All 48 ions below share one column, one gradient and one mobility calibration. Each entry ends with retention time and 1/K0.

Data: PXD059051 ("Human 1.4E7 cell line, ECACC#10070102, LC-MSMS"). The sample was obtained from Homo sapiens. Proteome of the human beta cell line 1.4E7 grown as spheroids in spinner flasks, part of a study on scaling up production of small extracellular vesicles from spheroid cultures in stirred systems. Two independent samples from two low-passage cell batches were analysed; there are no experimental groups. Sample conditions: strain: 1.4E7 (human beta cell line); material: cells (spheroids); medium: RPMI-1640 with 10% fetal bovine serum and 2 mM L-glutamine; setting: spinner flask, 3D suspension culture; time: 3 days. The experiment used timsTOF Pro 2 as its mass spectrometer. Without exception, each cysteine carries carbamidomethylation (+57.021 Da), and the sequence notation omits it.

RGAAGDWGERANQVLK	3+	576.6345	17.7	0.844
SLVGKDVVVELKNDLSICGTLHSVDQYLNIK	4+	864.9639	42.1	1.071
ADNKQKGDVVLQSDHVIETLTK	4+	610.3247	26.7	0.896
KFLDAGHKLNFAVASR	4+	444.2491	22.3	0.807
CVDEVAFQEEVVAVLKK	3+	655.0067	40.0	0.892
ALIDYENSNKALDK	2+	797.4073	19.0	1.083
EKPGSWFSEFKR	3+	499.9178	25.6	0.787
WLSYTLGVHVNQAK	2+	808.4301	29.4	1.089
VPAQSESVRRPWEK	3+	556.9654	11.8	0.792
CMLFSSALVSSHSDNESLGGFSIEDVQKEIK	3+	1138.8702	38.9	1.225
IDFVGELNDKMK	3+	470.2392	30.0	0.793
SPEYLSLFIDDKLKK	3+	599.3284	34.9	0.822
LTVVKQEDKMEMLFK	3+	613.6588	28.3	0.882
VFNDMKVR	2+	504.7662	12.8	0.848
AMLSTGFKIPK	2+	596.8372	26.5	0.939
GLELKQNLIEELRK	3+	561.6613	30.4	0.836
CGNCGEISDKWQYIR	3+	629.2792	24.1	0.865
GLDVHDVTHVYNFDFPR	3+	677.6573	33.8	0.961
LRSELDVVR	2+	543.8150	15.5	0.869
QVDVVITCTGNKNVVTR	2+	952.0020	19.3	1.199
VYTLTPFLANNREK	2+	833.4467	30.5	1.138
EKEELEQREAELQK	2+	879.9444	11.0	1.072
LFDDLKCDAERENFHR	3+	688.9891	22.7	0.905
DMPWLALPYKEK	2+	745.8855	36.1	1.027
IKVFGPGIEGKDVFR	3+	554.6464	26.9	0.802
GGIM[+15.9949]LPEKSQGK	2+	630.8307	13.4	0.933
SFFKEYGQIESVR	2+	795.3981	26.6	1.035
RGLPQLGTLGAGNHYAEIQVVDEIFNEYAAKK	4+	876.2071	42.1	1.098
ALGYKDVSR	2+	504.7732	9.7	0.832
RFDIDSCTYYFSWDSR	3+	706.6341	35.5	0.953
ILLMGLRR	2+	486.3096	25.5	0.844
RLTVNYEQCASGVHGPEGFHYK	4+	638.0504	20.6	0.848
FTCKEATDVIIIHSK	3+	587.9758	21.8	0.865
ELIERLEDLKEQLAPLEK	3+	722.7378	37.9	0.918
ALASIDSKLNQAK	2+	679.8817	15.9	0.998
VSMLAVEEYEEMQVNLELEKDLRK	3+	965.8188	40.5	1.113
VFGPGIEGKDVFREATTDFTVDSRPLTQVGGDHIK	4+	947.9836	34.5	1.118
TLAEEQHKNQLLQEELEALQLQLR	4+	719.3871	39.7	0.933
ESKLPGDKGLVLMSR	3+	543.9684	21.7	0.852
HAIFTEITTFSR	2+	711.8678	30.5	0.989
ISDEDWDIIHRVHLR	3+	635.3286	30.5	0.872
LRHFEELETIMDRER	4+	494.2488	27.7	0.795
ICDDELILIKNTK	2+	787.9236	28.1	1.059
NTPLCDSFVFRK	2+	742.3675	27.7	1.012
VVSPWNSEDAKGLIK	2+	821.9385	27.3	1.115
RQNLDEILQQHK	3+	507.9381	18.4	0.779
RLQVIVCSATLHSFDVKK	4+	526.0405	26.3	0.785
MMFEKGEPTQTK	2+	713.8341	12.5	1.002